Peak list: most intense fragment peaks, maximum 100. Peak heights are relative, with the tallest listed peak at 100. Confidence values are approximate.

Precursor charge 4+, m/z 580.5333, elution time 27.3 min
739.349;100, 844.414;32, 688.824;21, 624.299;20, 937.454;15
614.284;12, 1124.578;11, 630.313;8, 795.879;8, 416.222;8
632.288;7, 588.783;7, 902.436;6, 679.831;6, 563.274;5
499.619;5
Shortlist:
- TSGTVADPITEAETDNRKEER (prob. 90%)
Mods: none | Monoisotopic mass: 2318.0986 Da | Intensity explained: 89% | Bonds covered: 8 of 20
Peak identities:
416.222,y6++
563.274,y14+++
588.783,y9++
614.284,b7-H2O+
624.299,y10++
632.288,b7+
679.831,y11-H2O++
688.824,y11++
739.349,y12++
795.879,y13++
844.414,y14++
937.454,y16++

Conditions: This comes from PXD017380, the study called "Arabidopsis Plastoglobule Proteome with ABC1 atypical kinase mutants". The biological source of the sample is Arabidopsis thaliana. The sample: strain: Col-0; time: 2.5 weeks growth; medium: soil, 16 hour photoperiod. Digest: trypsin. Data acquired on Q Exactive.